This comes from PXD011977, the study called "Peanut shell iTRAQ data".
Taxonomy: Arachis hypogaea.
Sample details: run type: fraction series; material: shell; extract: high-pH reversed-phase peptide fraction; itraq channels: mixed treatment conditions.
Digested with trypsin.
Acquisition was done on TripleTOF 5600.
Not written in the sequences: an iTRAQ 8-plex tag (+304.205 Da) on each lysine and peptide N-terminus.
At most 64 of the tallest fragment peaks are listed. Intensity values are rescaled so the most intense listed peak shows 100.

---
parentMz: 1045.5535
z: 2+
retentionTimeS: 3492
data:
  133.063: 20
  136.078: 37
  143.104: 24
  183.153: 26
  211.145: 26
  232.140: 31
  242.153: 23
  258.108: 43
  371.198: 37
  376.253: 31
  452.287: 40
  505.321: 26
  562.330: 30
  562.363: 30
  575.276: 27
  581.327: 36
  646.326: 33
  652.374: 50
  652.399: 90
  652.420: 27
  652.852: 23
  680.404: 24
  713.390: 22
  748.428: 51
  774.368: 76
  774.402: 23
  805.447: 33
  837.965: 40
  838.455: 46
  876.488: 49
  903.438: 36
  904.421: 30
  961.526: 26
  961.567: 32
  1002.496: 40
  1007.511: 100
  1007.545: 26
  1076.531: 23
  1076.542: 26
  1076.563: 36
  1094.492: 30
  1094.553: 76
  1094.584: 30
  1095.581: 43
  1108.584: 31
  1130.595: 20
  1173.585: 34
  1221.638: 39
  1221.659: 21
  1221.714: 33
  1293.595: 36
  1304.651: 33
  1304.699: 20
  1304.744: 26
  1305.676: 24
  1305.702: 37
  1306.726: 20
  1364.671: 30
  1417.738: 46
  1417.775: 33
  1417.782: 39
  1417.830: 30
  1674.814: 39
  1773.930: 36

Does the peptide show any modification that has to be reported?
No, none to report.

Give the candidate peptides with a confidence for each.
{"ASVWGAMSPIIQEVALN": "confident, 99%"}

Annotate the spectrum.
133.063 is y1, 376.253 is b1, 748.428 is b4, 805.447 is b5, 876.488 is b6, 1007.545 is b7, 1076.542 is b8-H2O, 1094.553 is b8, 1173.585 is b9-H2O, 1304.699 is b10, 1417.782 is b11, 1773.930 is b14

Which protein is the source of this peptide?
Cupin type-1 domain-containing protein (Ahy_A03g010686, A0A445DN63), residues 376 to 392 (other genes whose proteins hold it: 1).